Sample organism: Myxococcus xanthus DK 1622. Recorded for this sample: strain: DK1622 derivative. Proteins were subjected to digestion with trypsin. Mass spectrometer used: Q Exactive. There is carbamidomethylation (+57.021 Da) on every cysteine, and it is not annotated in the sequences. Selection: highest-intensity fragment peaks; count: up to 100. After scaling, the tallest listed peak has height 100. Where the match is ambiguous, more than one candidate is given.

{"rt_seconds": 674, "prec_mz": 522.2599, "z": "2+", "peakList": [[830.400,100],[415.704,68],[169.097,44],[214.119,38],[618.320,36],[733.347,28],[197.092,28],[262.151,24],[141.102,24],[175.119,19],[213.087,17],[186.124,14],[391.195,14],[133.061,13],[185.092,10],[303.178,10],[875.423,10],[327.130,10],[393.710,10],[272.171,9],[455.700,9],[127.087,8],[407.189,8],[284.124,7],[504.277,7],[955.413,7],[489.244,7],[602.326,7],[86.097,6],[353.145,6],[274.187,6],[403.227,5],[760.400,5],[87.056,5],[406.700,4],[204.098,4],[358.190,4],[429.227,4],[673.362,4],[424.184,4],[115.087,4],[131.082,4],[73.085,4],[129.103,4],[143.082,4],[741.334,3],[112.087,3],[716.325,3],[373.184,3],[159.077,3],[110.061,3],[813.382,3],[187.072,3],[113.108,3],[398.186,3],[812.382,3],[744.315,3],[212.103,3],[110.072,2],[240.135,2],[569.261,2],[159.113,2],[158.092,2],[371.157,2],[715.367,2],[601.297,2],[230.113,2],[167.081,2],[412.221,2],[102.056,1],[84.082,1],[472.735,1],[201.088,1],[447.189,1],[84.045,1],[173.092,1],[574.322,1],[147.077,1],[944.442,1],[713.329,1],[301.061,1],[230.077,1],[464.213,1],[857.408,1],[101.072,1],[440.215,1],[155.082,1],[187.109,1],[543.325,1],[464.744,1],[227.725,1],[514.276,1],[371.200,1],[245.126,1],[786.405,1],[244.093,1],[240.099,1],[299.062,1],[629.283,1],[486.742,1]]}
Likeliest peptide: VNPDNLESR 99%
Modifications: none | Explained intensity: 62% | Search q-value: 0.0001 | Protein: Tetratricopeptide repeat protein (MXAN_2465, Q1D9I8) | Position in protein: 87-95 | Neutral mass: 1042.505 Da
Ion assignments: {"84.045": "imm E-H2O", "86.097": "imm L/I", "87.056": "imm N", "102.056": "imm E", "112.087": "imm R-NH3", "158.092": "y1-NH3", "175.119": "y1", "185.092": "internal-PD-CO", "186.124": "a2", "197.092": "b2-NH3", "212.103": "internal-NP", "213.087": "internal-PD", "214.119": "b2", "230.077": "internal-DN", "245.126": "y2-NH3", "262.151": "y2", "327.130": "internal-NPD", "373.184": "y3-H2O", "391.195": "y3", "406.700": "y7-H2O^2", "407.189": "y7-NH3^2", "415.704": "y7^2", "440.215": "internal-PDNL", "464.213": "y8-NH3^2", "504.277": "y4", "569.261": "internal-PDNLE", "601.297": "y5-NH3", "618.320": "y5", "716.325": "y6-NH3", "733.347": "y6", "812.382": "y7-H2O", "813.382": "y7-H2O+i", "830.400": "y7", "944.442": "y8"}